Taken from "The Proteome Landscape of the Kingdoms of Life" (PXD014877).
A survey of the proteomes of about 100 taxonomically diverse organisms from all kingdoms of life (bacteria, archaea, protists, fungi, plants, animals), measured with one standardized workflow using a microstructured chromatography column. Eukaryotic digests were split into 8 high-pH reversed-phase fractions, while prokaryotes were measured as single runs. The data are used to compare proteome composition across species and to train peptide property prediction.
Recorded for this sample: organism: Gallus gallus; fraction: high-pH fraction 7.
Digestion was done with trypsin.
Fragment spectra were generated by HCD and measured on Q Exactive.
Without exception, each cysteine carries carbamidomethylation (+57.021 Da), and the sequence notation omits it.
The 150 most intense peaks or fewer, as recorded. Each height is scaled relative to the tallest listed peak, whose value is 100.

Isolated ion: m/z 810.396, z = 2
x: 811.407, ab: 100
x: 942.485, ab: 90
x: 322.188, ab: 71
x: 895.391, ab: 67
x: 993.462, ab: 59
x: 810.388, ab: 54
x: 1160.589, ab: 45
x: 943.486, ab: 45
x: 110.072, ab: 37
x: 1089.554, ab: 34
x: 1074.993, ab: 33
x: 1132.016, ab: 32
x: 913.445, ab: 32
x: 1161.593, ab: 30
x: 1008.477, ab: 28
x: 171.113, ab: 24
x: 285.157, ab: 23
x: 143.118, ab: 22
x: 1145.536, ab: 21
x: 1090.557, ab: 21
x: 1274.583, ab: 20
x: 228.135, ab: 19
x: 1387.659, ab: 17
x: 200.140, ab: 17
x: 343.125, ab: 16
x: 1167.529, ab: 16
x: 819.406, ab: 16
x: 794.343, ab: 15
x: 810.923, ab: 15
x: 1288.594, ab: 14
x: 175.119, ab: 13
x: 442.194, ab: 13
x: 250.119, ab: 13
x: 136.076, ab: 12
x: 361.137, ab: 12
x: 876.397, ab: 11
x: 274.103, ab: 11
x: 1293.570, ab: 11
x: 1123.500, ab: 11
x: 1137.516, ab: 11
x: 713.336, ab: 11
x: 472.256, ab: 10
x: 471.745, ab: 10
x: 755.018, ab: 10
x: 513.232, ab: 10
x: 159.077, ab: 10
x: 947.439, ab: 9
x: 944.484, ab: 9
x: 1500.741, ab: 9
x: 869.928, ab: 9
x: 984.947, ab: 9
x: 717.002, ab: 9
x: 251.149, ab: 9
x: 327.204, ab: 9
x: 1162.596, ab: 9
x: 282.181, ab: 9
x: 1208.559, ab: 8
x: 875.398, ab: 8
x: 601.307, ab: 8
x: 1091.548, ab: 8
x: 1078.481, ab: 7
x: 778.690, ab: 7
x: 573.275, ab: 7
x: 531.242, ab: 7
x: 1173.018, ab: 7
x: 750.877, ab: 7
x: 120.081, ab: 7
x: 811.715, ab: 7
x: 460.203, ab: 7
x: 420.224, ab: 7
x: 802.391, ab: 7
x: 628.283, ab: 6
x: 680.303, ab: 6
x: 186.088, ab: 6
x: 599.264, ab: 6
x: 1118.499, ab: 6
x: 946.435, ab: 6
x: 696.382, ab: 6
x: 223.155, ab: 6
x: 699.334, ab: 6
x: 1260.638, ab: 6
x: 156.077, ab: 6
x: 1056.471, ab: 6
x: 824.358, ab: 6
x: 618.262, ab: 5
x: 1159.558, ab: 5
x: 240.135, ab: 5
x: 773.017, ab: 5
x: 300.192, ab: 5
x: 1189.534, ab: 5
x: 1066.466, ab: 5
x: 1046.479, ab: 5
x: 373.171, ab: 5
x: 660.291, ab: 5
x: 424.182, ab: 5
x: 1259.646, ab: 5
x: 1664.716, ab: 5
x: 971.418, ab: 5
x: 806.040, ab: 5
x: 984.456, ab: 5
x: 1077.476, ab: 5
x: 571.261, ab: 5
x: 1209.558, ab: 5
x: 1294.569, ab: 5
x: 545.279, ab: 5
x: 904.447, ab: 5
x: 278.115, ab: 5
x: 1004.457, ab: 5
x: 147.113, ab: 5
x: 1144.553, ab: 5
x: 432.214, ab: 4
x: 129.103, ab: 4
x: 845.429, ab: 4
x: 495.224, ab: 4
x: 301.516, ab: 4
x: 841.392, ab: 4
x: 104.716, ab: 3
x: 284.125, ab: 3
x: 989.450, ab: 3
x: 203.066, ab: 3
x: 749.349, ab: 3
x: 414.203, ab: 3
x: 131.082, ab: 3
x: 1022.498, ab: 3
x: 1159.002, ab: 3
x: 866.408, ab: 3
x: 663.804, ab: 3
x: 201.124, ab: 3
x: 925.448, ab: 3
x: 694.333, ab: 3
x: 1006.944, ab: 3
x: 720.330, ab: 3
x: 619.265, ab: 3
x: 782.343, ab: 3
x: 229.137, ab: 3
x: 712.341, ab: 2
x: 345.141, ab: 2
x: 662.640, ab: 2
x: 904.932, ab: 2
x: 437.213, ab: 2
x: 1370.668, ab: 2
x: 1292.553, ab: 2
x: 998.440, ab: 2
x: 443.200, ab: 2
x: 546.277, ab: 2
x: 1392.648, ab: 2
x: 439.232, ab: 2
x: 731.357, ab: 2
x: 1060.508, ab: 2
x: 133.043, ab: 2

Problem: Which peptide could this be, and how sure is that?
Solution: SADSVAFPMLTHSTR
Conf.: firm, 99%

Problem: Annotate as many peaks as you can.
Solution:
y(8) 942.485
y(10) 1160.589
y(8) isotope 943.486
immonium H 110.072
y(9) 1089.554
y(10) isotope 1161.593
y(9) isotope 1090.557
b(4)-H2O 343.125
y(1) 175.119
b(5)-H2O 442.194
b(4) 361.137
b(3) 274.103
y(8)++ 471.745
b(6)-H2O 513.232
b(2) 159.077
y(8) 2nd isotope 944.484
y(10) 2nd isotope 1162.596
y(5) 601.307
b(6) 531.242
immonium F 120.081
b(5) 460.203
y(6)-H2O 696.382
int(ADSV) 373.171
y(9)++ 545.279
y(7) 845.429
a(2) 131.082
b(5)-H2O isotope 443.200
int(LTHS) 439.232
y(13)++ 731.357

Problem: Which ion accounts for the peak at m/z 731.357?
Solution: Assignment for m/z 731.357: y(13)++, i.e. the last 13 residues (DSVAFPMLTHSTR), charge 2+.

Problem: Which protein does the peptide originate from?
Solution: GTPase-activating protein and VPS9 domain-containing protein 1 (GAPVD1, A0A3Q2TVQ8, Gallus gallus), residues 1140 to 1154 (shared; other genes: 1).

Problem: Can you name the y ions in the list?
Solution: y1, y5, y7, y8, y9, y10 and y13.